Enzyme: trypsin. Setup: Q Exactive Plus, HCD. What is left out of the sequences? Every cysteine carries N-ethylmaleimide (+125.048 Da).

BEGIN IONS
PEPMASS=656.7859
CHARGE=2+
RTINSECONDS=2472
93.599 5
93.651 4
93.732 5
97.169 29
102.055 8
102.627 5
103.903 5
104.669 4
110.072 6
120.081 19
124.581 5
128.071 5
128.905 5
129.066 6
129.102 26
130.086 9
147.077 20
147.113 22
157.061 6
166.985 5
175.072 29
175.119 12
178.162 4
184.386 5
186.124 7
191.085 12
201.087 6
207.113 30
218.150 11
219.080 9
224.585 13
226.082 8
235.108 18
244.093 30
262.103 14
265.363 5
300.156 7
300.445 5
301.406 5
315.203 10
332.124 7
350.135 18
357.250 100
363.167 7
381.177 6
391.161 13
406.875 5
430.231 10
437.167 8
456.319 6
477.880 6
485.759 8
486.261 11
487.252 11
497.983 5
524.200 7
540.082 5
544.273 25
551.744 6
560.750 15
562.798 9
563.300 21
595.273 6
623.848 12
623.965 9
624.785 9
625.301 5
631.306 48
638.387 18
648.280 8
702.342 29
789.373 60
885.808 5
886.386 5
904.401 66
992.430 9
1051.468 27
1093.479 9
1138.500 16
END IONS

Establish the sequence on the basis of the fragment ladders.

Neutral precursor mass: 1311.557 Da, from m/z 656.7859 at charge 2+.

We read the y series from the C-terminus, starting from water plus a proton (19.018):
y1 147.113: +128.095 = K
y2 218.150: +71.037 = A
y4 430.231: +212.081 = a gap, perhaps D + P
y5 487.252: +57.021 = G
y6 544.273: +57.021 = G
y7 631.306: +87.033 = S
y8 702.342: +71.036 = A
y9 789.373: +87.031 = S
y10 904.401: +115.028 = D
y11 1051.468: +147.067 = F
y12 1138.500: +87.032 = S
From the last y ion to the intact peptide (MH+): 174.06 = a gap consistent with S + S

Start at 1.007 (a proton) and follow the b series from the N-terminus:
b2 175.072: +174.065 = a gap consistent with S + S
b3 262.103: +87.031 = S
b5 524.200: +262.097 = a gap, perhaps D + F, or M + M

That gives {174.065}SFDSASGG{212.081}AK; these steps do not settle the rest.

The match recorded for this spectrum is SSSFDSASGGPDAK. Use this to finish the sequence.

174.065 Da is SS, whose residues add up to 174.064.
212.081 Da is PD, whose residues add up to 212.080.
The peptide's calculated mass is 1311.558 Da.

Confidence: 99%
Peak annotations: 120.081 imm(F), 129.102 y1-H2O, 130.086 y1-NH3, 147.077 a2, 147.113 y1, 157.061 b2-H2O, 175.072 b2, 207.113 internal SF-CO, 218.150 y2, 235.108 internal SF, 244.093 b3-H2O, 262.103 b3, 332.124 internal SFD-H2O, 350.135 internal SFD, 391.161 b4-H2O, 430.231 y4, 437.167 internal SSFD, 487.252 y5, 524.200 b5, 544.273 y6, 560.750 y12-H2O^2, 631.306 y7, 648.280 prec-NH3^2, 702.342 y8, 789.373 y9, 886.386 y10-H2O, 904.401 y10, 1051.468 y11, 1138.500 y12